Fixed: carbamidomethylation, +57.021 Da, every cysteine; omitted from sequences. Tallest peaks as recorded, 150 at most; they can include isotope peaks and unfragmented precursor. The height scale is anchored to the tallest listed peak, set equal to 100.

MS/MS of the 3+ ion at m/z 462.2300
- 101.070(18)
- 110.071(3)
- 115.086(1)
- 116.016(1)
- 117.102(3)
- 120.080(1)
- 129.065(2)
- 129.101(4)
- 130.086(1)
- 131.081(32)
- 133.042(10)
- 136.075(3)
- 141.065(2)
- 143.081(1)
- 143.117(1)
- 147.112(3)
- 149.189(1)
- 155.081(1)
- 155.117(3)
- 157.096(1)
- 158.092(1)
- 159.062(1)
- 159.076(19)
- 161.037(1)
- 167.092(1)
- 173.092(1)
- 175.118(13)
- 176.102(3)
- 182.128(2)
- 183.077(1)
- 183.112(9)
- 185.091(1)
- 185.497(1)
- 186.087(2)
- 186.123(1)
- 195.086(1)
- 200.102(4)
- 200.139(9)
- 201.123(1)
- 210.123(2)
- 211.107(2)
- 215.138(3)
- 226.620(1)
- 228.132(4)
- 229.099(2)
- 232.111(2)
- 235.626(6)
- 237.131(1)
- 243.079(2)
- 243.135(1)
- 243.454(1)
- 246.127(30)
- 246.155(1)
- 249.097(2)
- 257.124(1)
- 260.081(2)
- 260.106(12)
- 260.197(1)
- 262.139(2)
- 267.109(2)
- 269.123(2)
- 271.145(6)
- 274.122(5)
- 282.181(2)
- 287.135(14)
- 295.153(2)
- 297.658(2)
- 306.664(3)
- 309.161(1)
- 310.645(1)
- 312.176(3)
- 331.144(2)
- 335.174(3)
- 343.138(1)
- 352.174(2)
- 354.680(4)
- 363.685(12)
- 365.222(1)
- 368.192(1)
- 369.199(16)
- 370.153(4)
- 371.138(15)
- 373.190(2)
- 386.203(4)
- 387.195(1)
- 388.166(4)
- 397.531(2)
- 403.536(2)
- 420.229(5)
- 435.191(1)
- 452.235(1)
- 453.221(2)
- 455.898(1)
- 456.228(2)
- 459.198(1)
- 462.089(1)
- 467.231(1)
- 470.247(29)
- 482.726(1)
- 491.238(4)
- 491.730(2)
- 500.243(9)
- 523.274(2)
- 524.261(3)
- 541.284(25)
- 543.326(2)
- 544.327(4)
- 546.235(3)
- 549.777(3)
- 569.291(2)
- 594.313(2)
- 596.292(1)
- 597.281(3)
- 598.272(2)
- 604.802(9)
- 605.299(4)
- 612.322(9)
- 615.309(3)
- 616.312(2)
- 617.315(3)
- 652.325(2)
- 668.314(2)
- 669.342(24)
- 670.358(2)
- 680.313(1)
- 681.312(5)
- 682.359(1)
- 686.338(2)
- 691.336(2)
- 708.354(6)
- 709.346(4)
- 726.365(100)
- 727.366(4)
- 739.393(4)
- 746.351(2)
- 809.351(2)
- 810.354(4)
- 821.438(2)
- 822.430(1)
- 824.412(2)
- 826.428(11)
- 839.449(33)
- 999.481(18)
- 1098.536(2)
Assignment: SAQVCIGGAATGHR 99%
PTMs: only the fixed ones; Chemical formula: C55H93N21O19S; Precursor mass error: +0.3 ppm; Bonds covered: 12 of 13; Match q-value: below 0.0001; Organism: Toxoplasma gondii; Order not shown by the fragments: S1-A2
Labelled peaks: 101.07 = immonium Q | 110.07 = immonium H | 115.09 = AA-28 internal | 129.07 = GA internal | 131.08 = a2 | 133.04 = immonium C(cam) | 141.07 = b2-18 | 143.08 = AA internal | 155.08 = AT-18 internal | 158.09 = y1-17 | 159.08 = b2 | 167.09 = GH-28 internal | 173.09 = AT internal | 175.12 = y1 | 186.09 = GGA internal | 195.09 = GH internal | 200.10 = AQ internal | 200.14 = QV-28 internal | 226.62 = y4-18^2 | 228.13 = QV internal | 232.11 = VC-28 internal | 235.63 = y4^2 | 246.13 = CI-28 internal | 257.12 = GGAA internal | 260.11 = VC internal | 262.14 = y5-18^2 | 269.12 = b3-18 | 271.15 = y5^2 | 274.12 = CI internal | 287.14 = b3 | 295.15 = y2-17 | 297.66 = y6-18^2 | 306.66 = y6^2 | 312.18 = y2 | 331.14 = CIG internal | 335.17 = y7^2 | 352.17 = y3-17 | 354.68 = y8-18^2 | 363.69 = y8^2 | 368.19 = b4-18 | 369.20 = y3 | 373.19 = VCI internal | 386.20 = b4 | 388.17 = QVC internal | 420.23 = y9^2 | 452.24 = y4-18 | 453.22 = y4-17 | 456.23 = prec-18^3 | 459.20 = AQVC internal | 470.25 = y4 | 491.24 = y10-18^2 | 491.73 = y10-17^2 | 500.24 = y10^2 | 523.27 = y5-18 | 524.26 = y5-17 | 541.28 = y5 | 546.24 = b5 | 549.78 = y11^2 | 594.31 = y6-18 | 604.80 = y12-18^2 | 605.30 = y12-18^2 13C | 612.32 = y6 | 669.34 = y7 | 708.35 = y8-18 | 726.37 = y8 | 727.37 = y8 13C | 821.44 = y9-18 | 822.43 = y9-17 | 839.45 = y9 | 999.48 = y10 | 1098.54 = y11

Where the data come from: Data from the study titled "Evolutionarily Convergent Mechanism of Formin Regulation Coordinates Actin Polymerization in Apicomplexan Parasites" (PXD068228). In terms of species, the sample is from Toxoplasma gondii ME49. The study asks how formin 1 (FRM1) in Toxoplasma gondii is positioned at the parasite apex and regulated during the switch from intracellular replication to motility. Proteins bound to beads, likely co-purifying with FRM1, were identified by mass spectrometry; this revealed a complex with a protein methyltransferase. The sample was digested using trypsin. Analysis was carried out on Orbitrap Eclipse.